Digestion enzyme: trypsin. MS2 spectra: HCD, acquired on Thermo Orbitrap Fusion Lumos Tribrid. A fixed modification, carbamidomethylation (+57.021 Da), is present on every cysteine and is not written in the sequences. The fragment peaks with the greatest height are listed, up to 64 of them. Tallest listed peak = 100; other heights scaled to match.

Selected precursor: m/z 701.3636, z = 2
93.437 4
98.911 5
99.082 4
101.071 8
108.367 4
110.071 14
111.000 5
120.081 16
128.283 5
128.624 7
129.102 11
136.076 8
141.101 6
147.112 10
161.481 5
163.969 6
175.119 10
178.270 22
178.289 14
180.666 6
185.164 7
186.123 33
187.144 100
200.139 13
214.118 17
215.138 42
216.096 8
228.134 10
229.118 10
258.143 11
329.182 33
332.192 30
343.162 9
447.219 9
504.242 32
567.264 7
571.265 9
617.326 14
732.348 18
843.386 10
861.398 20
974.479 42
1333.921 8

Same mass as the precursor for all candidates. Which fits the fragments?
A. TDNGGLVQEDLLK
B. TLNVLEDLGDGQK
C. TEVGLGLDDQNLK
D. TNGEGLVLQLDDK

B; TLNVLEDLGDGQK. Looking at matched b and y ions, we get 1 for A, 10 for B, 3 for C and 2 for D.

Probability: 0.99
Matched peaks:
147.112  y1
332.192  y3
447.219  y4
504.242  y5
617.326  y6
732.348  y7
861.398  y8
974.479  y9
215.138  b2
329.182  b3
129.102  y1-18
258.143  y2-17
843.386  y8-18
187.144  a2
186.123  internal NV-28
200.139  internal LN-28
214.118  internal NV
228.134  internal LN
229.118  internal DL
343.162  internal LGDG
101.071  immonium Q